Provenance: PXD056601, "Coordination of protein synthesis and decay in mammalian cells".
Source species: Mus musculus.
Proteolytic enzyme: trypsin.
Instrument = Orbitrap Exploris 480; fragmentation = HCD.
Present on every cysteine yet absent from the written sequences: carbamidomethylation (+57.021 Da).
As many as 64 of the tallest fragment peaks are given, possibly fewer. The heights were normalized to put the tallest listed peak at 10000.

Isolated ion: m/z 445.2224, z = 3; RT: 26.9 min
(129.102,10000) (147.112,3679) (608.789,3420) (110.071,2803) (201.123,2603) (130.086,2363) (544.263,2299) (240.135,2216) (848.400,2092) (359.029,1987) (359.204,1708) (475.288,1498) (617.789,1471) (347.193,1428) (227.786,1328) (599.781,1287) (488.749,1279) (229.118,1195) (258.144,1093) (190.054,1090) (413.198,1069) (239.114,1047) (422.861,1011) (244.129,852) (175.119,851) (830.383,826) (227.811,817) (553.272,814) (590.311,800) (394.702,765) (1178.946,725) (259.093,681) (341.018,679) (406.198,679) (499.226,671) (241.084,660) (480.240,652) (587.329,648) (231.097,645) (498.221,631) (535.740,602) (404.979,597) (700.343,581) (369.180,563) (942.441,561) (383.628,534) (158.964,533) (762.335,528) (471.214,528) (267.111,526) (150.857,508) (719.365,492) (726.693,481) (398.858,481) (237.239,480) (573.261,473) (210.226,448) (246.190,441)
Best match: VEEKEEDKAEK
Estimated probability: 0.99
Not ruled out: none
Chemical formula: C55H92N14O24
Calculated monoisotopic mass: 1332.6409 Da
Share of listed intensity explained: 53%
Bond coverage: 9 of 10
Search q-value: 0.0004
Protein's organism: Mus musculus
Order not fixed by the main ion series: A9-E10
Annotated peaks:
- 129.102: y1-H2O
- 147.112: y1
- 608.789: y10-H2O^2+
- 201.123: a2
- 130.086: y1-NH3
- 544.263: y9-H2O^2+
- 848.400: y7
- 475.288: y4
- 617.789: y10^2+
- 347.193: y3
- 488.749: y8^2+
- 229.118: b2
- 258.144: y2-H2O
- 830.383: y7-H2O
- 553.272: y9^2+
- 590.311: y5
- 480.240: y8-NH3^2+
- 719.365: y6